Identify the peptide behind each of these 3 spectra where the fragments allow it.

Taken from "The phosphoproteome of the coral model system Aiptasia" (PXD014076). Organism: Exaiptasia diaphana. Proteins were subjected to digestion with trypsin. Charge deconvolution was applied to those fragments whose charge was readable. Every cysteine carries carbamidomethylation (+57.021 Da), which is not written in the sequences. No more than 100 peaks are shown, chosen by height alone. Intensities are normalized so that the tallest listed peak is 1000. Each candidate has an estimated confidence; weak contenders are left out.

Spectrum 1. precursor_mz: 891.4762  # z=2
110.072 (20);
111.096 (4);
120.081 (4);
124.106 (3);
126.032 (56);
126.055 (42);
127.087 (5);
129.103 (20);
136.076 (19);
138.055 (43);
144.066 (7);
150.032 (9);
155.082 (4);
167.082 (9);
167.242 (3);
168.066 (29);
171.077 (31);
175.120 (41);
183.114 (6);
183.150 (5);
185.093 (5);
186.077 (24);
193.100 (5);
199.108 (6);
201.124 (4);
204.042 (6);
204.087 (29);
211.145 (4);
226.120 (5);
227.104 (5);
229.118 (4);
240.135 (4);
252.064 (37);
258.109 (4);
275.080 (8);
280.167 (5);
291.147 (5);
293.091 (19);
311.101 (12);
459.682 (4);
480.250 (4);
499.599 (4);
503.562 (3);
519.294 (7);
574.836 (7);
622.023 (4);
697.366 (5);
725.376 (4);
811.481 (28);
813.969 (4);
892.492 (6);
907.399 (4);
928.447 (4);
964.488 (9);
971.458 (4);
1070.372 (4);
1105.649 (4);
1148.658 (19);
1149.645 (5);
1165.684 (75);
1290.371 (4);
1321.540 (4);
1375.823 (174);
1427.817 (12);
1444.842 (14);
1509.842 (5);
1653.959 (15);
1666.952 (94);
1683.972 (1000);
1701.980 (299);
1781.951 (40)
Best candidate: [Gln->pyro-Glu]-QKS[Phospho]PLPTRPLQNLAR
Match probability: 90%
Calculated mass: 1780.9349 Da | Intensity explained: 17% | Neutral mass: 1780.938 Da
What each peak is: 175.120 y1+ | 240.135 b2+ | 519.294 b5-H3PO4+ | 574.836 y10-NH3++ | 811.481 y7+ | 971.458 b8+ | 1148.658 y10-NH3+ | 1165.684 y10+ | 1375.823 y12+ | 1444.842 y13-H3PO4+ | 1509.842 b14-H3PO4+ | 1781.951 p+

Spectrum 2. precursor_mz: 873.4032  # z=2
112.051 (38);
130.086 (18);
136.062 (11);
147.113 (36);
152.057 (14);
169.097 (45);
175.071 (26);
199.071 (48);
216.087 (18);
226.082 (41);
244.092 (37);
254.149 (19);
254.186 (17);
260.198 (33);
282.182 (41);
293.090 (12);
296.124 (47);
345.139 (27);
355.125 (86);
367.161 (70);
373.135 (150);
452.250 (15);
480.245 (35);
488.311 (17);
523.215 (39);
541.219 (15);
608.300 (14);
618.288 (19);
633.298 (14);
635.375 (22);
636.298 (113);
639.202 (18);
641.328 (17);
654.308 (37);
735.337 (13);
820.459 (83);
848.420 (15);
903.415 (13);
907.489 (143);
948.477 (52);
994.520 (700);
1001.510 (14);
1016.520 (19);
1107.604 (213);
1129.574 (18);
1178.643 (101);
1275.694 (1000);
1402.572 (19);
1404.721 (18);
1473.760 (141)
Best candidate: SSS[Phospho]EPAISSGQFDIIK
Match probability: 90%
Calculated mass: 1744.7921 Da | Intensity explained: 76% | Taxon: Exaiptasia diaphana | Neutral mass: 1744.792 Da
What each peak is: 130.086 y1-NH3+ | 147.113 y1+ | 169.097 internal PA | 175.071 b2+ | 244.092 b3-H3PO4+ | 260.198 y2+ | 282.182 internal PAI | 373.135 b4-H3PO4+ | 488.311 y4+ | 635.375 y5+ | 639.202 b6+ | 654.308 b7-H3PO4+ | 820.459 y7+ | 907.489 y8+ | 994.520 y9+ | 1107.604 y10+ | 1178.643 y11+ | 1275.694 y12+ | 1473.760 y14-H3PO4+

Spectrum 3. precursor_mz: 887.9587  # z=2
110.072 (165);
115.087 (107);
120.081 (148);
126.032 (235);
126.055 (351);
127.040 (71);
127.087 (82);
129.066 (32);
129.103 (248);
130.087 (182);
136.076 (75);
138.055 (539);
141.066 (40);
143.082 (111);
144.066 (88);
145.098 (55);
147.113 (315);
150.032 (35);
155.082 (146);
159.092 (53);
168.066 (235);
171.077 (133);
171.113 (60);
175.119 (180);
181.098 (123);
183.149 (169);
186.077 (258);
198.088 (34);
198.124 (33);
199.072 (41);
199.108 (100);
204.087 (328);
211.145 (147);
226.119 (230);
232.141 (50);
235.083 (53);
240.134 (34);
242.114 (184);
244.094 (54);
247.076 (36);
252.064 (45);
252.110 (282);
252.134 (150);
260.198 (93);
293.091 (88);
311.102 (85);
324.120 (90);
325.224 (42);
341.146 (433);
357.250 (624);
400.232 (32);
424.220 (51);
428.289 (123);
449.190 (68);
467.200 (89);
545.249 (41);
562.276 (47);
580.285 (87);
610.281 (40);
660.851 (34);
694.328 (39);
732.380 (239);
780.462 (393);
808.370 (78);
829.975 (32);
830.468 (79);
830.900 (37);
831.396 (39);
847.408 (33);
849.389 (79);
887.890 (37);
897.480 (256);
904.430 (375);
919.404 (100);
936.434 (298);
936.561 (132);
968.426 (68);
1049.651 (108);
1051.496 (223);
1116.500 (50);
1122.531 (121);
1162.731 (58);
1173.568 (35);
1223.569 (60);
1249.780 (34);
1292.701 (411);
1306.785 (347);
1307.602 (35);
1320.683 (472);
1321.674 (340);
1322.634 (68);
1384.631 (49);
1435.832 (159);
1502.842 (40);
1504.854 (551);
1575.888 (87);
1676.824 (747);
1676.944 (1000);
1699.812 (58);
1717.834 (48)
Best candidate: T[Phospho]ASEGSLLRPGPTAPIK
Match probability: 75%
Runners-up: TAS[Phospho]EGSLLRPGPTAPIK (prob. 20%)
The doubt is over which residue is modified.
Neutral mass: 1773.903 Da
What each peak is, taking the likeliest candidate: 129.103 y1-H2O+ | 130.087 y1-NH3+ | 147.113 y1+ | 155.082 b2-H3PO4+ | 242.114 b3-H3PO4+ | 252.134 internal PGP | 260.198 y2+ | 357.250 y3+ | 424.220 internal PGPTA | 428.289 y4+ | 660.851 b14-H3PO4++ | 780.462 y8+ | 897.480 b9-H3PO4+ | 936.561 y9+ | 1049.651 y10+ | 1162.731 y11+ | 1249.780 y12+ | 1306.785 y13+ | 1320.683 b14-H3PO4+ | 1435.832 y14+ | 1504.854 y15-H2O+ | 1575.888 y16-H2O+